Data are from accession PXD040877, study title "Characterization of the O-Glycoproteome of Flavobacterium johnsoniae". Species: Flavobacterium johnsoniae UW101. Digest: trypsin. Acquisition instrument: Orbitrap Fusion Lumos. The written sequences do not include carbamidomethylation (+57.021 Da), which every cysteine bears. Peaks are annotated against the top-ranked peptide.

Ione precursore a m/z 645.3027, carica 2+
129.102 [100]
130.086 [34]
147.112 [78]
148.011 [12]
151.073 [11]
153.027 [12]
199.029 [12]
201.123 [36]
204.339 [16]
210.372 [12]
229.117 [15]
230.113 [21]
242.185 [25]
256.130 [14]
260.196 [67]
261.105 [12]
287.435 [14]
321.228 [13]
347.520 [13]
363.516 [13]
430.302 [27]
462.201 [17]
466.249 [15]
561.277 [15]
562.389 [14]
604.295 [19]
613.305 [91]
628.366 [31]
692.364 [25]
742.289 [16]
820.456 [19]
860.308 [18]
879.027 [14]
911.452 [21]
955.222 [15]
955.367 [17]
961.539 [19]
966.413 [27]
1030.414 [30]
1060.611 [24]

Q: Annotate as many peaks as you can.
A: 147.112 [y1 +K], 260.196 [y2 +L], 430.302 [y4 +AV], 692.364 [y6 +M(ox)D], 820.456 [y7 +K], 860.308 [b7], 1030.414 [b9 +AV], 129.102 [y1-H2O], 130.086 [y1-NH3], 242.185 [y2-H2O], 628.366 [y6-CH4SO], 466.249 [y8-H2O^2], 966.413 [b9-CH4SO], 613.305 [precursor-CH4SO^2], 462.201 [internal-KM(ox)DA]

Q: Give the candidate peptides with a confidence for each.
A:
1) (pyro)-QNDEKM(ox)DAVLK | confident, 99%